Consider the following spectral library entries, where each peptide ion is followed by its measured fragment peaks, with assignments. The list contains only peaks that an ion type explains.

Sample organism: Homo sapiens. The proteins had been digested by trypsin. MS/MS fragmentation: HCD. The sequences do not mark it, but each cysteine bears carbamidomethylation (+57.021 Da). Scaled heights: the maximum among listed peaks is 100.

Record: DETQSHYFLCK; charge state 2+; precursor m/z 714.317
129.102 51 y1-H2O+
130.086 41 y1-NH3+
133.043 30 immonium C(cam)
136.076 22 immonium Y
147.113 52 y1+
212.103 13 TQ-H2O internal
217.082 72 a2+
225.098 14 SH internal
230.113 11 TQ internal
245.077 74 b2+
274.122 10 LC internal
283.144 19 YF-CO internal
289.133 17 y2-H2O+
290.117 15 y2-NH3+
301.130 11 HY internal
307.144 100 y2+
311.139 31 YF internal
328.114 15 b3-H2O+
346.125 18 b3+
353.158 14 QSH internal
388.162 19 SHY internal
420.227 28 y3+
448.197 10 HYF internal
533.245 12 y8-NH3++
535.231 16 SHYF internal
561.217 9 b5+
567.296 35 y4+
670.281 15 a6+
680.264 20 b6-H2O+
698.277 22 b6+
730.360 36 y5+
833.344 11 a7+
861.337 34 b7+
867.418 21 y6+
954.452 37 y7+
980.413 10 a8+
1008.406 24 b8+
1121.484 11 b9+
Certainty: near certain

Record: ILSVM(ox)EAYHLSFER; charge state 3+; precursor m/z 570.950
120.081 58 immonium F
136.076 100 immonium Y
175.119 13 y1+
199.181 66 a2+
201.123 14 LS internal
451.232 11 y3+
538.264 20 y4+
617.797 44 y10-CH4SO++
649.796 51 y10++
651.346 50 y5+
710.845 25 y12-CH4SO++
742.854 17 y12++
788.404 52 y6+
951.461 25 y7+
1022.499 16 y8+
Certainty: very likely

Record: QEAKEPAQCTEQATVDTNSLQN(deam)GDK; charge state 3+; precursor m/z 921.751
129.102 38 y1-H2O+
200.102 20 AQ internal
200.139 18 AK internal
230.113 27 a2+
240.097 17 b2-H2O+
258.108 41 b2+
319.161 44 y3+
359.156 18 TEQ internal
391.128 20 CTE internal
434.188 72 y4+
545.216 36 y5-NH3+
562.242 38 y5+
569.257 60 b5-NH3+
572.255 21 b10++
586.278 24 b5+
700.805 21 b12++
737.341 26 b7-NH3+
754.372 26 b7+
762.356 38 y7+
865.397 25 b8-NH3+
876.394 23 y8+
977.450 59 y9+
1042.449 21 b9+
1092.478 100 y10+
1191.545 83 y11+
1255.502 22 b11-NH3+
1274.570 23 y12-H2O+
1292.599 94 y12+
1363.636 52 y13+
Certainty: near certain

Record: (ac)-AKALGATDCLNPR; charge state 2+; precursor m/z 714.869
133.044 6 immonium C(cam)
143.119 6 LG-CO internal
157.134 5 AL-CO internal
171.114 28 LG internal
175.120 9 y1+
185.130 4 AL internal
214.156 6 a2+
225.125 16 b2-NH3+
242.151 97 b2+
255.147 3 y2-NH3+
272.173 27 y2+
285.194 3 a3+
296.161 4 b3-NH3+
313.189 100 b3+
369.188 3 y3-NH3+
386.216 8 y3+
426.274 5 b4+
483.295 3 b5+
499.303 3 y4+
554.333 3 b6+
659.332 19 y5+
774.360 9 y6+
875.409 19 y7+
946.445 14 y8+
1003.468 62 y9+
1116.553 30 y10+
1187.590 36 y11+
Certainty: near certain

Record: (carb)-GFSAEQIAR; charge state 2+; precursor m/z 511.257
84.045 2 immonium E-H2O
86.097 7 immonium L/I
101.035 3 b1+
101.072 3 immonium Q
102.056 2 immonium E
112.087 2 immonium R-NH3
120.081 100 immonium F
131.082 5 SA-CO internal
141.066 1 SA-H2O internal
158.093 2 y1-NH3+
159.077 5 SA internal
173.092 2 AE-CO internal
175.119 16 y1+
201.086 2 AE internal
207.113 6 FS-CO internal
217.098 3 FS-H2O internal
220.107 1 a2+
229.130 3 y2-NH3+
235.107 3 FS internal
240.098 2 EQ-H2O internal
246.156 11 y2+
248.103 12 b2+
258.109 3 EQ internal
270.109 1 SAE-H2O internal
288.121 2 SAE internal
307.142 1 a3+
317.125 16 b3-H2O+
329.146 3 AEQ internal
335.135 3 b3+
342.215 1 y3-NH3+
359.240 7 y3+
388.160 3 b4-H2O+
416.178 2 SAEQ internal
469.291 1 y4-H2O+
470.273 3 y4-NH3+
487.300 14 y4+
598.332 3 y5-H2O+
599.317 2 y5-NH3+
616.342 20 y5+
687.378 17 y6+
756.398 2 y7-H2O+
774.411 25 y7+
Certainty: near certain